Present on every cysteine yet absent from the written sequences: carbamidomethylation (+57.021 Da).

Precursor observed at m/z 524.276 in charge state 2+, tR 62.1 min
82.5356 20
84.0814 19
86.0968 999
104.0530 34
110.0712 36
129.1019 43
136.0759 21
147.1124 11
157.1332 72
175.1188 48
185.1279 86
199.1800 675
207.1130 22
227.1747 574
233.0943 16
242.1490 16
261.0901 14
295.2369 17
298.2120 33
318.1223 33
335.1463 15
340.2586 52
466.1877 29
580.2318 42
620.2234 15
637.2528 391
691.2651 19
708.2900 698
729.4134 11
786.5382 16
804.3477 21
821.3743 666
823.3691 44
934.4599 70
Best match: ILIAGNMCR, probability 99%
Mods: only the fixed ones; Calculated mass: 1046.5365 Da; Bonds covered: 8 of 8; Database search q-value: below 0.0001; Protein: Uncharacterized protein (BATR1942_03655, A0ABM5LV06); Protein positions: 575-583; Organism: Bacillus atrophaeus; Observed mass: 1046.537 Da; Residues the ladder does not order: none
Peak assignments:
82.5356 20 n/a
84.0814 19 n/a
86.0968 999 imm L/I
104.0530 34 imm M
110.0712 36 n/a
129.1019 43 n/a
136.0759 21 n/a
147.1124 11 n/a
157.1332 72 int IA-CO
175.1188 48 y1
185.1279 86 int IA
199.1800 675 a2
207.1130 22 n/a
227.1747 574 b2
233.0943 16 n/a
242.1490 16 int IAG
261.0901 14 n/a
295.2369 17 n/a
298.2120 33 int LIA
318.1223 33 y2-NH3
335.1463 15 y2
340.2586 52 b3
466.1877 29 y3
580.2318 42 y4
620.2234 15 y5-NH3
637.2528 391 y5
691.2651 19 y6-NH3
708.2900 698 y6
729.4134 11 n/a
786.5382 16 n/a
804.3477 21 y7-NH3
821.3743 666 y7
823.3691 44 n/a
934.4599 70 y8

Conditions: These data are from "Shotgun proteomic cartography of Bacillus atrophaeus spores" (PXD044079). The sample comes from Bacillus atrophaeus ATCC 9372. Sample conditions: strain: ATCC 9372; material: spores; extract: SDS-PAGE single band, trypsin digest. Proteins were subjected to digestion with trypsin. MS/MS acquired on Q Exactive HF.